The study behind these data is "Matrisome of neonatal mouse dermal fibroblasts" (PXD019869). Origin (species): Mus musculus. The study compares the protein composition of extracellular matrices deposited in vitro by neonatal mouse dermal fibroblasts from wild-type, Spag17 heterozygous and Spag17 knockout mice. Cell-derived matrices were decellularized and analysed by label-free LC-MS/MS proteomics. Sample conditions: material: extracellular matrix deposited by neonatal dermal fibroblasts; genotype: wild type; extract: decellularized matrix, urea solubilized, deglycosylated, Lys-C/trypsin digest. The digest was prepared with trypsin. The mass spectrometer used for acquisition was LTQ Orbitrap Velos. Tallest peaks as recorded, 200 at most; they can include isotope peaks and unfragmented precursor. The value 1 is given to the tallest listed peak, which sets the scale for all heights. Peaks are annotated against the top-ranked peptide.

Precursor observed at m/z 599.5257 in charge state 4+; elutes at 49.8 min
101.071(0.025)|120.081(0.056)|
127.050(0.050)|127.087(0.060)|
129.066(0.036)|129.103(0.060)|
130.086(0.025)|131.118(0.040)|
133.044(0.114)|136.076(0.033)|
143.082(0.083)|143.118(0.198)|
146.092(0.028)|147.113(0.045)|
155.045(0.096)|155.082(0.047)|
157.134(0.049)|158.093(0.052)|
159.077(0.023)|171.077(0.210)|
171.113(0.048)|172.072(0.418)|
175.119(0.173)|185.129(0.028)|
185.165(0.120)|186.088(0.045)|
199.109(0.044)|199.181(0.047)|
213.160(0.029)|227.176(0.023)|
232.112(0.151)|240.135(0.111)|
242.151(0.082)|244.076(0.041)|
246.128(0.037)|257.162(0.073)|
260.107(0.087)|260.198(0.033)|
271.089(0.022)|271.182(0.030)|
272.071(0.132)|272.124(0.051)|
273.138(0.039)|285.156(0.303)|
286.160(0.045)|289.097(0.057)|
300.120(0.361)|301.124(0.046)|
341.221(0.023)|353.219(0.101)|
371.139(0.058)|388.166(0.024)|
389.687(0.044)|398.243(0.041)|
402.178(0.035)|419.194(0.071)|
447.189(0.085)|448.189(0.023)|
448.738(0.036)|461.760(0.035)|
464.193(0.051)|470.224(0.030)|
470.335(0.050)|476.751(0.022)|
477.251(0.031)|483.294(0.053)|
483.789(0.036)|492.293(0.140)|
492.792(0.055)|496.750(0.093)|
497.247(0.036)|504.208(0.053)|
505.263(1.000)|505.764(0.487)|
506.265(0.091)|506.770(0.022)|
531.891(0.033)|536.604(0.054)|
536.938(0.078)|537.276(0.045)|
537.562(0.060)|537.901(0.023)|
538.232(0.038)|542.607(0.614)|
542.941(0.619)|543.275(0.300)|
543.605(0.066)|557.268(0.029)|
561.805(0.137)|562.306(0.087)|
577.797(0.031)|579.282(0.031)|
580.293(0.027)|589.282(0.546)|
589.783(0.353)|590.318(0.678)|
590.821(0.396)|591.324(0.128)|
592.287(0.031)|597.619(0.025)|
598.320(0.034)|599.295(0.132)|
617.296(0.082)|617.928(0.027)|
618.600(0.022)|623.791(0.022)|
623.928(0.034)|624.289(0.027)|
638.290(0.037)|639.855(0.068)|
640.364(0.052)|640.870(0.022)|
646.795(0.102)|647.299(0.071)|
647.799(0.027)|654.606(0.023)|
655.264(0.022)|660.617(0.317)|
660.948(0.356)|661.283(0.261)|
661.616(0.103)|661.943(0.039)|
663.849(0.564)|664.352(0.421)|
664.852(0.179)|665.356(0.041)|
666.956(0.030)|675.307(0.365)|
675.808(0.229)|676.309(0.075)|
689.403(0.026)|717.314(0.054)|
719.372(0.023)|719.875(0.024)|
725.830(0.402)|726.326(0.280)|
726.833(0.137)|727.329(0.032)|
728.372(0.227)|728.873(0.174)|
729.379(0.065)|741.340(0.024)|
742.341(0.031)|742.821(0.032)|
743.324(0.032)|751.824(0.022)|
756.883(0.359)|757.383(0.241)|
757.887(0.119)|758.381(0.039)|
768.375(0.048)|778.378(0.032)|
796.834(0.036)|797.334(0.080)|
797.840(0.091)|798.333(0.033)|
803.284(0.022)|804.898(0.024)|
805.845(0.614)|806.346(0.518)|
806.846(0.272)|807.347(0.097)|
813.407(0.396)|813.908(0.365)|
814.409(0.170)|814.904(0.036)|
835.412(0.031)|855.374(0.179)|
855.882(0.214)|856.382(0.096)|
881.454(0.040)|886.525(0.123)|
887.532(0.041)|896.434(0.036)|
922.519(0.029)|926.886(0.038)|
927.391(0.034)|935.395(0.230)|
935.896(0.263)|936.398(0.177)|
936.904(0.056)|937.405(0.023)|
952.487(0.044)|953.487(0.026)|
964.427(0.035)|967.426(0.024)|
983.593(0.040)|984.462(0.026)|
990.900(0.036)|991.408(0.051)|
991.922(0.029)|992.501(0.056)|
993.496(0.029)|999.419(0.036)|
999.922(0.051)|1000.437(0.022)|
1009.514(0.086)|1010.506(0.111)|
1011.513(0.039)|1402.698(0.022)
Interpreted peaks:
- 175.119: y1
- 464.193: y3
- 592.287: y4
- 389.687: y5^2
- 964.427: y7
- 589.282: y9^2
- 646.795: y10^2
- 675.307: y11^2
- 725.830: y12^2
- 805.845: y13^2
- 537.562: y13^3
- 855.374: y14^2
- 935.395: y15^2
- 623.928: y15^3
- 999.419: y16^2
- 172.072: b2
- 285.156: b3
- 398.243: b4
- 158.093: y1-17
- 717.314: y12-17^2
- 796.834: y13-18^2
- 797.334: y13-17^2
- 926.886: y15-17^2
- 155.045: b2-17
- 768.375: b7-17
- 257.162: a3
- 341.221: int. NLL
- 388.166: int. QC[Carbamidomethyl]V
- 402.178: int. LQC[Carbamidomethyl]
- 101.071: imm Q
- 133.044: imm C(cam)
- 286.160: b3 13C
- 537.901: y13^3 13C
- 538.232: y13^3 13C2
- 589.783: y9^2 13C
- 647.299: y10^2 13C
- 647.799: y10^2 13C2
- 675.808: y11^2 13C
- 676.309: y11^2 13C2
- 726.326: y12^2 13C
- 726.833: y12^2 13C2
- 727.329: y12^2 13C3
- 797.840: y13-17^2 13C
- 806.346: y13^2 13C
- 806.846: y13^2 13C2
- 807.347: y13^2 13C3
- 855.882: y14^2 13C
- 856.382: y14^2 13C2
- 927.391: y15-17^2 13C
- 935.896: y15^2 13C
- 936.398: y15^2 13C2
- 936.904: y15^2 13C3
- 999.922: y16^2 13C
Peptide: GNLLQC[Carbamidomethyl]VC[Carbamidomethyl]TGN[Deamidated]GRGEWKC[Carbamidomethyl]ER, firm
PTMs: carbamidomethylation on C6, carbamidomethylation on C8, deamidation on N11 and carbamidomethylation on C18
Molecular formula: C96H155N33O33S3
Calculated monoisotopic mass: 2394.0627 Da
Mass error: +4.6 ppm
Share of listed intensity explained: 33%
Taxon: Mus musculus
Measured neutral mass: 2394.074 Da
Order not shown by the fragments: G1-N2, G12-R13, G14-E15, C18-E19